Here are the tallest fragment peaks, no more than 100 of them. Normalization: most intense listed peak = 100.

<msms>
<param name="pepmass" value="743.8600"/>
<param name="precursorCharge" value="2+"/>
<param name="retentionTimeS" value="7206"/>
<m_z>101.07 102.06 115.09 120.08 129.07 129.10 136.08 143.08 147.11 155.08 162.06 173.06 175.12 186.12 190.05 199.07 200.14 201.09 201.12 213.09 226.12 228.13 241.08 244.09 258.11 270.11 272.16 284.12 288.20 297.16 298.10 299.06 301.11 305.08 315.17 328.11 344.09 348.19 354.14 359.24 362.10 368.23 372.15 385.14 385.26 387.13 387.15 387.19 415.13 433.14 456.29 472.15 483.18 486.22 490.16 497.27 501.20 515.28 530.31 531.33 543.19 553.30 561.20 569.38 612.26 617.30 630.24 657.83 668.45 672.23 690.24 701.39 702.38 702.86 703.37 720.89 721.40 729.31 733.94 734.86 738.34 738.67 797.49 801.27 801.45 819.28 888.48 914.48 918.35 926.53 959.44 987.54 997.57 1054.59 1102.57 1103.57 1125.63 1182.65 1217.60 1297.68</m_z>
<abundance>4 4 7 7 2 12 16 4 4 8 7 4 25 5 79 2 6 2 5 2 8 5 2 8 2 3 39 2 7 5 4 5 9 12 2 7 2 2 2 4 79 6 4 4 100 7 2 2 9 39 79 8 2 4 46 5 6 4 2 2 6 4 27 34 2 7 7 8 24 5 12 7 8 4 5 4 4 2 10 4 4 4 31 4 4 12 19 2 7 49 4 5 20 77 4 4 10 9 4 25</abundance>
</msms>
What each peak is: 175.12 y(1)+ +R, 288.20 y(2)+ +L, 385.26 y(3)+ +P, 456.29 y(4)+ +A, 569.38 y(5)+ +L, 668.45 y(6)+ +V, 797.49 y(7)+ +E, 926.53 y(8)+ +E, 997.57 y(9)+ +A, 1054.59 y(10)+ +G, 1125.63 y(11)+ +A, 1182.65 y(12)+ +G, 1297.68 y(13)+ +D, 190.05 b(1)+ +[Acetyl]-M[Oxidation], 305.08 b(2)+ +D, 362.10 b(3)+ +G, 433.14 b(4)+ +A, 490.16 b(5)+ +G, 561.20 b(6)+ +A, 690.24 b(7)+ +E, 819.28 b(8)+ +E, 918.35 b(9)+ +V, 368.23 y(3)-NH3+, 241.08 b(2)-CH4SO+, 298.10 b(3)-CH4SO+, 344.09 b(3)-H2O+, 415.13 b(4)-H2O+, 472.15 b(5)-H2O+, 543.19 b(6)-H2O+, 672.23 b(7)-H2O+, 801.27 b(8)-H2O+, 162.06 a(1)+, 734.86 precursor-H2O++, 101.07 int(GA-CO), 129.07 int(GA), 173.06 int(DG), 201.09 int(AE), 244.09 int(DGA), 258.11 int(GAE), 301.11 int(DGAG), 387.15 int(GAEE), 102.06 immonium E
Best match: [Acetyl]-M[Oxidation]DGAGAEEVLAPLR
P(correct): 90%
PTMs: acetylation on the N-terminus and oxidation on M1
Monoisotopic mass: 1485.7133 Da
Mass error: -5.3 ppm
Matched intensity: 73%
From protein: Glycine--tRNA ligase (GARS1, P41250)
Location: 55-68

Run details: This sample is of Homo sapiens origin. Sample conditions: strain: K562; material: cytoplasmic fraction; extract: total protein; method: nanoLC-MS/MS Q Exactive Plus, data-dependent. Ions fragmented via HCD.